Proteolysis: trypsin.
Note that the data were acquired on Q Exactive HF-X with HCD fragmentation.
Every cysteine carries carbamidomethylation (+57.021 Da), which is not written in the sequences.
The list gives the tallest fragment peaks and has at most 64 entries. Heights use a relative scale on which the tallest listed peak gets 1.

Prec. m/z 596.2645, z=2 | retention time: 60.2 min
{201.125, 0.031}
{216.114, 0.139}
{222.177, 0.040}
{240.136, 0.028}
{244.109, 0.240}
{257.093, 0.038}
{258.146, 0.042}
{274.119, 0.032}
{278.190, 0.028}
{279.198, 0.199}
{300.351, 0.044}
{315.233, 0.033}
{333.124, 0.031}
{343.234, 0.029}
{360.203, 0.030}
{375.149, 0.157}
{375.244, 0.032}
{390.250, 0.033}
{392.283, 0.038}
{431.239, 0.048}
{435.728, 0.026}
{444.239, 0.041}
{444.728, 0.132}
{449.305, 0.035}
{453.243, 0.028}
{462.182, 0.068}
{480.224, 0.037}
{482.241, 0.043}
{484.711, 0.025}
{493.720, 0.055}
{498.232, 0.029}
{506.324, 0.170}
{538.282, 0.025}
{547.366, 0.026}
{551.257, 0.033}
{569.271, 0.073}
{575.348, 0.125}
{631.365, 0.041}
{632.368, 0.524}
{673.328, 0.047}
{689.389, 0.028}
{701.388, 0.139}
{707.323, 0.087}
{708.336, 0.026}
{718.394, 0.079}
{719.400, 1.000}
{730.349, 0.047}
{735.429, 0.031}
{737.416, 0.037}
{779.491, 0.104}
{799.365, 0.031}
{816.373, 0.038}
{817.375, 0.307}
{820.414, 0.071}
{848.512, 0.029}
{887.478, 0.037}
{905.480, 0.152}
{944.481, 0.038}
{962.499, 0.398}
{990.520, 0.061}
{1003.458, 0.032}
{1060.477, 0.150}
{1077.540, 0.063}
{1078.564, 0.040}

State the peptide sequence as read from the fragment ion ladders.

In neutral form, the 2+ precursor at m/z 596.2645 has a mass of 1190.514 Da.

y series from the C-terminal end, starting value H2O + H+ (19.018):
y? 222.177: +203.159 = a gap (residues unknown)
y? 279.198: +57.021 = G
y? 392.283: +113.085 = L/I
y? 449.305: +57.022 = G
y? 506.324: +57.019 = G
y? 673.328: +167.004 = S(+79.97)
y? 730.349: +57.021 = G
y? 817.375: +87.026 = S
y? 1003.458: +186.083 = W
y? 1060.477: +57.019 = G
Between the last y ion and the whole peptide (MH+): 131.04 = M

b series (read from the N-terminus; start 1.007, a proton):
b? 375.149: +374.142 = a gap (residues unknown)
b? 462.182: +87.033 = S

Sequence with mass gaps: MGWSGS[Phospho]GGLG{203.159}. I and L are not distinguished.

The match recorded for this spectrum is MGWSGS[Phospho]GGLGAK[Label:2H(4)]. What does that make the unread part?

- AK[Label:2H(4)]: calculated 203.157, observed 203.159
Its calculated mass is 1190.509 Da, and the precursor gives 1190.514.

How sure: 0.99
Peak labels: y2 = 222.177; y3 = 279.198; y4 = 392.283; y5 = 449.305; y6 = 506.324; y7 = 673.328; y8 = 730.349; y9 = 817.375; y10 = 1003.458; y11 = 1060.477; b3 = 375.149; b4 = 462.182; y7-98 = 575.348; y8-98 = 632.368; y9-98 = 719.400; y9-18 = 799.365; y9-98^2+ = 360.203; y10-98 = 905.480; y10-98^2+ = 453.243; y10-17^2+ = 493.720; y11-98 = 962.499; int(GW-28) = 216.114; int(GW) = 244.109; int(WS) = 274.119